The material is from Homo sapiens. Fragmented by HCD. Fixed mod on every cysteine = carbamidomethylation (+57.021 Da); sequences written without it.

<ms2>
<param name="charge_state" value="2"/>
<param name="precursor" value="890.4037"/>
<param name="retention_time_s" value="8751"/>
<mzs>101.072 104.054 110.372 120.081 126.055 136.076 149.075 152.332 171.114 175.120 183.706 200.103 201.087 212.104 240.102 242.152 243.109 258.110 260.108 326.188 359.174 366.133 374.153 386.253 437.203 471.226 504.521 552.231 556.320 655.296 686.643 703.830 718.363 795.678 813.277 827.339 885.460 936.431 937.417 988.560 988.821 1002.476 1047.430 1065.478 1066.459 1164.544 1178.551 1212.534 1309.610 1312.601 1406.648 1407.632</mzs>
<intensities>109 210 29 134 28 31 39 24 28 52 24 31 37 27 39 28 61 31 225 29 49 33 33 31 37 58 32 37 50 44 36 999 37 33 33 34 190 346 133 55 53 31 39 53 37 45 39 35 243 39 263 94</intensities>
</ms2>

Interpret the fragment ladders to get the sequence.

Precursor at m/z 890.4037 and 2+, hence neutral mass 1778.793 Da.

y ions in order from the C-terminus, measured from water plus a proton (19.018):
y1 175.120: +156.102 = R
y3 437.203: +262.083 = a mass that would fit D + F, or M + M
y4 552.231: +115.028 = D
y(n) 936.431: +384.200 = an unresolved gap
y(n) 1065.478: +129.047 = E
y(n) 1212.534: +147.056 = F
y(n) 1406.648: +194.114 = maybe P + P
Last y -> MH+ (whole peptide): 373.15 = an unresolved gap

b ions in order from the N-terminus, measured from a proton (1.007):
b2 260.108: +259.101 = a mass that would fit C(+57.02) + V, or M + Q
b3 374.153: +114.045 = N

Putting the steps together: <gap 259.101>N<gap 194.114>FE<gap 384.200>D<gap 262.083>R. This is not a full sequence.

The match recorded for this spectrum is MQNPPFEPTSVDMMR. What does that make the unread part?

- MQ: calculated 259.099, observed 259.101
- PP: calculated 194.106, observed 194.114
- PTSV: calculated 384.201, observed 384.200
- MM: calculated 262.081, observed 262.083
Total: 1778.779 Da calculated, 1778.793 Da from the precursor.

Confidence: very high
Assignments:
m/z 101.072: immonium Q
m/z 104.054: immonium M
m/z 120.081: immonium F
m/z 175.120: y1
m/z 212.104: int. NP
m/z 243.109: int. QN
m/z 260.108: b2
m/z 374.153: b3
m/z 437.203: y3
m/z 471.226: int. PPFE
m/z 552.231: y4
m/z 655.296: y11 2+
m/z 703.830: y12 2+
m/z 827.339: b7-NH3
m/z 936.431: y8
m/z 1065.478: y9
m/z 1212.534: y10
m/z 1309.610: y11
m/z 1406.648: y12